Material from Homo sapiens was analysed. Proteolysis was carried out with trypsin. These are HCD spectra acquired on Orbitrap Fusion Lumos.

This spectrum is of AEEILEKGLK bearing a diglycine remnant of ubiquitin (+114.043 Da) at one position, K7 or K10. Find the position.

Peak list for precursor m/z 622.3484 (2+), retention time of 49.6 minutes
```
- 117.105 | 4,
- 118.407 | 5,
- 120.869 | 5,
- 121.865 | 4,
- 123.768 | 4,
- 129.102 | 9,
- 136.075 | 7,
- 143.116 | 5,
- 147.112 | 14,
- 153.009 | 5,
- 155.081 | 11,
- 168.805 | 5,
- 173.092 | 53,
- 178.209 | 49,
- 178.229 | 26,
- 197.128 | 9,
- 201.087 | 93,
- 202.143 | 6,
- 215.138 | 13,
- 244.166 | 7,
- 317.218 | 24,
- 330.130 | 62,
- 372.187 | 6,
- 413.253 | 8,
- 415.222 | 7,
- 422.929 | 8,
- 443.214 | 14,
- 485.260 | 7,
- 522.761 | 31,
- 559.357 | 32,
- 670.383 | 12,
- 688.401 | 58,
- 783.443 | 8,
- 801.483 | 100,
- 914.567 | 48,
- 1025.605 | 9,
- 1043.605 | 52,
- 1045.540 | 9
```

K7, not K10, is consistent with y1 at 147.112 and y3 at 317.218. K7 carries the modification: AEEILEK(gg)GLK.

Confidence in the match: 99%
Matched peaks: y1-H2O 129.102; y1 147.112; a2 173.092; b2 201.087; y3 317.218; b3 330.130; int(EK(gg)) 372.187; int(K(gg)GL) 413.253; a4 415.222; b4 443.214; int(EEIL) 485.260; y4 559.357; y5-H2O 670.383; y5 688.401; y6 801.483; y7 914.567; y8-H2O 1025.605; y8 1043.605